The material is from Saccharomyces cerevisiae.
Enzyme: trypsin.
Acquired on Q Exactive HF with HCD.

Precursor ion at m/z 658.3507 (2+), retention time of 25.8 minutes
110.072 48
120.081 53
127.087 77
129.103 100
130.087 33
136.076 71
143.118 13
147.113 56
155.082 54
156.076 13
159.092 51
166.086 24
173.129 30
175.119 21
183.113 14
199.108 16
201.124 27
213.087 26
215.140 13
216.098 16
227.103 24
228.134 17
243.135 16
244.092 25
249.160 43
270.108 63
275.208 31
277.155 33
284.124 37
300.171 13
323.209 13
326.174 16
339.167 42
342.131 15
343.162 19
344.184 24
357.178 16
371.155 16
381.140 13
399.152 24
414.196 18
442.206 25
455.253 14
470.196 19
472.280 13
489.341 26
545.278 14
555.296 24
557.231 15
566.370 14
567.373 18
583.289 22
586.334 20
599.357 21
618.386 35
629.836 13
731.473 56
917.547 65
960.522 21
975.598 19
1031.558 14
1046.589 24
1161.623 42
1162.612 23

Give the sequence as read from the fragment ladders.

Taking the precursor at m/z 658.3507 with its charge of 2+, we get a neutral mass of 1314.687 Da.

y series, read from the C-terminus, beginning at water plus a proton (19.018):
y1 147.113: +128.095 = K
y2 275.208: +128.095 = K
y4 489.341: +214.133 = maybe L/I + T; order not shown
y5 618.386: +129.045 = E
y6 731.473: +113.087 = L/I
y7 917.547: +186.074 = W
y8 1046.589: +129.042 = E
y9 1161.623: +115.034 = D
Interval from the last y ion to the full peptide (MH+): 154.07 = maybe G + P; order not shown

b-ion series, N-terminus onward, starting at 1.007 (a proton):
b2 155.082: +154.075 = maybe G + P; order not shown
b3 270.108: +115.026 = D
b4 399.152: +129.044 = E

So far the sequence reads <154.075>DEWLE<214.133>KK, with masses in place of the unread parts. I and L are not distinguished.

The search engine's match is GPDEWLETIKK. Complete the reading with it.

Gap 154.075 -> GP (154.074)
Gap 214.133 -> TI (214.132)
Its calculated mass is 1314.682 Da, and the precursor gives 1314.687.

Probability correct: 99%
Fragment assignments: a2 127.087; y1-H2O 129.103; y1-NH3 130.087; y1 147.113; b2 155.082; imm. W 159.092; b3 270.108; y2 275.208; int LET-H2O 326.174; int PDE 342.131; int LET 344.184; a4 371.155; b4-H2O 381.140; b4 399.152; int ETIK 472.280; y4 489.341; y5 618.386; y10^2 629.836; y6 731.473; y7 917.547; y8 1046.589; y9 1161.623